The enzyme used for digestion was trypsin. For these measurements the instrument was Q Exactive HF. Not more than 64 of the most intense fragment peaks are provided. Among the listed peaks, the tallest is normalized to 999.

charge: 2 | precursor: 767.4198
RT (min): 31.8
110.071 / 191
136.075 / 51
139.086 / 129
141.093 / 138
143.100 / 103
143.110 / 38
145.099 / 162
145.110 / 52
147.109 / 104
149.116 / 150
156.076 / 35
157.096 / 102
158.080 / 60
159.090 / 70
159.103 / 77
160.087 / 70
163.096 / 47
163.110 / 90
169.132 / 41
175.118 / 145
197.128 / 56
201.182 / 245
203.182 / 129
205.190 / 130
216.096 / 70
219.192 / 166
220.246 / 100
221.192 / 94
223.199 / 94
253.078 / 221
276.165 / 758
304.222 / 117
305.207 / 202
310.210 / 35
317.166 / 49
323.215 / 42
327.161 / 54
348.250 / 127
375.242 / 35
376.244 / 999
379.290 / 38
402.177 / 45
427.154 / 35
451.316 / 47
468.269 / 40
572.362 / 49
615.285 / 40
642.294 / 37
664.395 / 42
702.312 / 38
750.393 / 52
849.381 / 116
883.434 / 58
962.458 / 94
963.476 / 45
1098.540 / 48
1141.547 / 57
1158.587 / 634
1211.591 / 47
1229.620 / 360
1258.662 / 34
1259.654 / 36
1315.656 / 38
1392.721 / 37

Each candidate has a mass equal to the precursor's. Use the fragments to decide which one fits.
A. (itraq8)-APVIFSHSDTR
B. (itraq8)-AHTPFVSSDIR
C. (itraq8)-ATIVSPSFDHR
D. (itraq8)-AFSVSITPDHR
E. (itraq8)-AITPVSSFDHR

(A)

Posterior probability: 0.99
Matched peaks:
- 110.071: immonium H
- 169.132: internal PV-28
- 175.118: y1
- 197.128: internal PV
- 276.165: y2
- 310.210: internal PVI
- 348.250: a1
- 376.244: b1
- 427.154: internal SHSD
- 572.362: b3
- 615.285: y5
- 702.312: y6
- 849.381: y7
- 962.458: y8
- 1141.547: y10-17
- 1158.587: y10
- 1258.662: b9
- 1259.654: b9 isotope